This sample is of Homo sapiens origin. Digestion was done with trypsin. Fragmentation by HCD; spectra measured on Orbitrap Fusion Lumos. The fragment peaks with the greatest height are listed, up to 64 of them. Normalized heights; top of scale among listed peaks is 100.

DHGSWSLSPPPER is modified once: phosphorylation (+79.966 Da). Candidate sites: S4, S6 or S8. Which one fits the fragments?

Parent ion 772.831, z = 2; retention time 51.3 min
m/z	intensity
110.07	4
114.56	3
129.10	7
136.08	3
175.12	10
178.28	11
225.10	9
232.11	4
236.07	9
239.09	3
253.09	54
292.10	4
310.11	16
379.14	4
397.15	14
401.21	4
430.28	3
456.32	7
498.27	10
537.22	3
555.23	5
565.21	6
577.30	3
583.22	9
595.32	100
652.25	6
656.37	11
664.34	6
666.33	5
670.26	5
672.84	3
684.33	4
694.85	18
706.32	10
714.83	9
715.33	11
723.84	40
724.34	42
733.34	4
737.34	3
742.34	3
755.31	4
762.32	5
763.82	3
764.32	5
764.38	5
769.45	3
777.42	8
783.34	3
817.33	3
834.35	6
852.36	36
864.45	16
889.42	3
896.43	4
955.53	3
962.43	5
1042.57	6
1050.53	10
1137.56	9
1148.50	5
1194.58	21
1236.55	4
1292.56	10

Evidence: b_6 at 670.26, y_6 at 762.32 and b_7 at 783.34. Fits S8. Does not fit S6. Localization to S8 is in line with b_4 at 397.15, b_5 at 583.22 and y_6 at 762.32; localization to S4 is not. The modification lies on S8, hence DHGSWSLS[Phospho]PPPER.

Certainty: 0.99
Peaks accounted for: 175.12 -> y_1, 401.21 -> y_3, 498.27 -> y_4, 595.32 -> y_5, 762.32 -> y_6, 962.43 -> y_8, 1148.50 -> y_9, 1292.56 -> y_11, 253.09 -> b_2, 310.11 -> b_3, 397.15 -> b_4, 583.22 -> b_5, 670.26 -> b_6, 783.34 -> b_7, 577.30 -> y_5-18, 664.34 -> y_6-98, 777.42 -> y_7-98, 864.45 -> y_8-98, 1050.53 -> y_9-98, 1137.56 -> y_10-98, 1194.58 -> y_11-98, 666.33 -> y_12-98^2, 292.10 -> b_3-18, 379.14 -> b_4-18, 565.21 -> b_5-18, 652.25 -> b_6-18, 852.36 -> b_8-98, 225.10 -> a_2, 555.23 -> a_5, 723.84 -> precursor-98^2, 763.82 -> precursor-18^2, 764.32 -> precursor-17^2, 110.07 -> Imm-H, 724.34 -> precursor-98^2 iso1